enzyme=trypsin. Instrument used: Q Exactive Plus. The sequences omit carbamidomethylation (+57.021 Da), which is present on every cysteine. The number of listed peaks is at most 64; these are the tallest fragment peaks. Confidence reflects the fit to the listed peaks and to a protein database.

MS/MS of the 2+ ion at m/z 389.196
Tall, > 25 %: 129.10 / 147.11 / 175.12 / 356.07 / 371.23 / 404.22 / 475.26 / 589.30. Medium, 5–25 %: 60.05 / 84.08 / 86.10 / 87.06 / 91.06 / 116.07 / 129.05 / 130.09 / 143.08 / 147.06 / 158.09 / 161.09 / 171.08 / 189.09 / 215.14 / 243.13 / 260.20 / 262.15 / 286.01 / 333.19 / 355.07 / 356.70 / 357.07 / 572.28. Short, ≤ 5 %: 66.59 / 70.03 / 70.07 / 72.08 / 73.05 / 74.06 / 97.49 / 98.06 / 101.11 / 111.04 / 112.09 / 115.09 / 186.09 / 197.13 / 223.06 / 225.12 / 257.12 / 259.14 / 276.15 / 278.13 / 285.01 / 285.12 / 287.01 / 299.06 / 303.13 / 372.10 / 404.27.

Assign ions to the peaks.
a(1)+ 60.05, imm T 74.06, imm N 87.06, imm R-NH3 112.09, y(1)-NH3+ 158.09, a(2)+ 161.09, b(2)-H2O+ 171.08, y(1)+ 175.12, b(2)+ 189.09, internal NAA 257.12, y(2)+ 262.15, b(3)-H2O+ 285.12, b(3)+ 303.13, y(3)+ 333.19, y(4)+ 404.22, y(5)+ 475.26, y(6)-NH3+ 572.28, y(6)+ 589.30

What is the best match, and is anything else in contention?
STNAAASR (confidence 99%)

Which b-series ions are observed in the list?
b2 and b3.

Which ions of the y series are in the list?
y1, y2, y3, y4, y5 and y6.